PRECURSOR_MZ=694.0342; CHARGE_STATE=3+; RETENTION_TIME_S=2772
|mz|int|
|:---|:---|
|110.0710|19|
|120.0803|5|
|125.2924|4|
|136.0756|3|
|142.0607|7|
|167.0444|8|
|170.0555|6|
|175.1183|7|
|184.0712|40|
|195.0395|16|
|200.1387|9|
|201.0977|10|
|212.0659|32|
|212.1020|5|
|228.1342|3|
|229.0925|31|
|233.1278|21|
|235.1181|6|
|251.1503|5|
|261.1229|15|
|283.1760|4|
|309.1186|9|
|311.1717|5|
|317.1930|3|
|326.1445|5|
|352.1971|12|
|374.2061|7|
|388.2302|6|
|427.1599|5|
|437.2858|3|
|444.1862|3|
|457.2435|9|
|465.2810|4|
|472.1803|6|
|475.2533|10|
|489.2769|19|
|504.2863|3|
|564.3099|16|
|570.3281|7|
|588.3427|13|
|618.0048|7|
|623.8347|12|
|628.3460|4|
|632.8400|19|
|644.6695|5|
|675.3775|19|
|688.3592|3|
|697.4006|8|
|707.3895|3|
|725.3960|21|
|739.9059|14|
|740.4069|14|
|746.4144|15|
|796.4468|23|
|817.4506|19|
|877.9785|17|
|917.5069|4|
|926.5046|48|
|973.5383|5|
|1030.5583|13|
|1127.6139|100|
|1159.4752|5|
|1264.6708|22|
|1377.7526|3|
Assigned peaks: {"y13": 1127.6139, "y19^2": 926.5046, "b2-NH3": 212.0659, "b2": 229.0925, "y17^2": 796.4468, "y14": 1264.6708, "internal-PYLTIH": 725.3960, "internal-PY-CO": 233.1278, "immonium H": 110.0710, "y7": 675.3775, "y9": 817.4506, "y5": 489.2769, "y14^2": 632.8400, "y18^2": 877.9785, "y13^2": 564.3099, "internal-PY": 261.1229, "y8": 746.4144, "y16^2 M+1": 740.4069, "y16^2": 739.9059, "y6": 588.3427, "y12": 1030.5583, "y14-H2O^2": 623.8347, "internal-TIH": 352.1971, "a2": 201.0977, "internal-PYLT": 475.2533, "b3-NH3": 309.1186, "internal-PYL": 374.2061, "y6-H2O": 570.3281, "y19^3": 618.0048, "y1": 175.1183, "internal-HP": 235.1181, "y4": 388.2302, "b4-NH3": 472.1803, "y11": 973.5383, "internal-PGGV": 311.1717, "internal-NP": 212.1020, "b3": 326.1445, "internal-IH": 251.1503, "internal-LTIH": 465.2810, "y19-H2O^2": 917.5069, "precursor-NH3^3": 688.3592, "y3": 317.1930, "immonium Y": 136.0756, "internal-GVA": 228.1342, "y15": 1377.7526}
Peptide: NNPYLTIHPGGVAASVTAAAR - 0.99
Mods: none; Protein's organism: Brassica napus; Measured neutral mass: 2079.081 Da; Order not fixed by the main ion series: G11-V12

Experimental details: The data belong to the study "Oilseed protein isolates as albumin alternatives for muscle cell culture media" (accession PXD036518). Digestion enzyme: trypsin. The spectra come from Orbitrap Exploris 480, and fragmentation was by HCD.